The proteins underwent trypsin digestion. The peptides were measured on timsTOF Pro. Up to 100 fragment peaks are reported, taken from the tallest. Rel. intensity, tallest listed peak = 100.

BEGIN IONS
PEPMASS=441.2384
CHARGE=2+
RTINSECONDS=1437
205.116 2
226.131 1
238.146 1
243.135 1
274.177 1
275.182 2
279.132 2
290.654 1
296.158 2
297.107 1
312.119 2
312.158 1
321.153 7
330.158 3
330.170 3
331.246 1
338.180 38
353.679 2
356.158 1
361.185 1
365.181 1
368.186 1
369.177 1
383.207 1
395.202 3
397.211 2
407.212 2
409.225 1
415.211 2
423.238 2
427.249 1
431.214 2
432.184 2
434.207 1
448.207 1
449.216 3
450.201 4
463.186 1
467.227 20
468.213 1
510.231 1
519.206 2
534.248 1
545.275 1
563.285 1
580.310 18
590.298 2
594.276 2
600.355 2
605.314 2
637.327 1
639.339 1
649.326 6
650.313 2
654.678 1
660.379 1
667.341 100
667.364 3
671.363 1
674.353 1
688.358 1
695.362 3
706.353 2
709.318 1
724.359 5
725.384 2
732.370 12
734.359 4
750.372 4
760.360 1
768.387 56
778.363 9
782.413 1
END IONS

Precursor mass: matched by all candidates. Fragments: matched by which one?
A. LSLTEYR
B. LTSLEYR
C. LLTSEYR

B

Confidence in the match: 99%
Peak assignments:
338.180	y2
467.227	y3
580.310	y4
290.654	y4++
667.341	y5
768.387	y6
321.153	y2-NH3
449.216	y3-H2O
450.201	y3-NH3
563.285	y4-NH3
649.326	y5-H2O
650.313	y5-NH3
750.372	y6-H2O
274.177	a3
243.135	int. LE
431.214	int. TSLE